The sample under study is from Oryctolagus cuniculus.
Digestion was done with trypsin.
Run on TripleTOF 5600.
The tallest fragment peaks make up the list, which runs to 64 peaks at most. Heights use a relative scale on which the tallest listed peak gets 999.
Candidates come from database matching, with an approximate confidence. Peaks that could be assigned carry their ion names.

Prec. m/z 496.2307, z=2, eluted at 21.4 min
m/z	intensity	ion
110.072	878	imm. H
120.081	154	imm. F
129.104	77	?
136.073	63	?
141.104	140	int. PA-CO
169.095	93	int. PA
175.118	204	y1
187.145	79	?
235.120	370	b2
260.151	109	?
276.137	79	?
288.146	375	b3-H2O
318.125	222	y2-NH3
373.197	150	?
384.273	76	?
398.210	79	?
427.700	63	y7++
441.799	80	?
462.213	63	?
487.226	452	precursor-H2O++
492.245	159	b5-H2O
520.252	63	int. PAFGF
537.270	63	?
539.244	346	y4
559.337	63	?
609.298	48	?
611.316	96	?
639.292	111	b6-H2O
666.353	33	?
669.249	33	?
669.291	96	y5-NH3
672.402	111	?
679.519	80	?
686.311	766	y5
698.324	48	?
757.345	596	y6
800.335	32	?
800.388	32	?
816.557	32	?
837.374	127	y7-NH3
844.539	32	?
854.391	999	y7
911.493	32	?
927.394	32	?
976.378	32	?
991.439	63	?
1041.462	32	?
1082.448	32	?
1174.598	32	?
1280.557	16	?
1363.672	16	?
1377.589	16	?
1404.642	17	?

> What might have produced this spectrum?
HPAFGFC(cam)R
Certainty: 99%

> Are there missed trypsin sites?
No.